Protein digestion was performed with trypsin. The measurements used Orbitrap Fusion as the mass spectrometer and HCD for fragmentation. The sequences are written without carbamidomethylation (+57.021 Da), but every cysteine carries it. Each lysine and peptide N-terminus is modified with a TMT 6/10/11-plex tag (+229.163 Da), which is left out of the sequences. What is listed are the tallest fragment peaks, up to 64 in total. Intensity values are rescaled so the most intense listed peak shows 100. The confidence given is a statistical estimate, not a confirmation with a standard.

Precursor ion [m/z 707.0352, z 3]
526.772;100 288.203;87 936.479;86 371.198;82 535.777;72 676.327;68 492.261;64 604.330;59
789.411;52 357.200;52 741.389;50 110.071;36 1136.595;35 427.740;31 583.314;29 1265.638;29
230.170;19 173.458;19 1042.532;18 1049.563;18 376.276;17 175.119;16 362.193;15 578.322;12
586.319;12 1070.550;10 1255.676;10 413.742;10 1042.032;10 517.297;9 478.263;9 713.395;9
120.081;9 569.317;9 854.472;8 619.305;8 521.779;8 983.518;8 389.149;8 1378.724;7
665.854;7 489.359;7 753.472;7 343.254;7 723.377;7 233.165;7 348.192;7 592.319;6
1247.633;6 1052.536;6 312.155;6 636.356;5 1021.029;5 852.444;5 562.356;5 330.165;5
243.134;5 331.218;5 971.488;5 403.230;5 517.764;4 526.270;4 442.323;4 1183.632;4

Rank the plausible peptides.
TWSHLESIFIGSEDIR (99%)

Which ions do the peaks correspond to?
- immonium H, 110.071
- immonium F, 120.081
- y1+, 175.119
- cleaved tag, 230.170
- int(LE), 243.134
- y2+, 288.203
- int(LES-H2O), 312.155
- int(LES), 330.165
- b1+, 331.218
- int(SIF), 348.192
- b4-H2O++, 362.193
- b4++, 371.198
- y3+, 403.230
- b5++, 427.740
- b6++, 492.261
- b2+, 517.297
- b7-H2O++, 526.772
- b7++, 535.777
- b8-H2O++, 583.314
- b3-H2O+, 586.319
- b8++, 592.319
- b3+, 604.330
- y5+, 619.305
- b9++, 665.854
- y6+, 676.327
- b10-H2O++, 713.395
- b4-H2O+, 723.377
- b4+, 741.389
- y7+, 789.411
- b5+, 854.472
- y8+, 936.479
- b6+, 983.518
- y9+, 1049.563
- b7-H2O+, 1052.536
- b7+, 1070.550
- y10+, 1136.595
- b8+, 1183.632
- y11-H2O+, 1247.633
- y11+, 1265.638
- y12+, 1378.724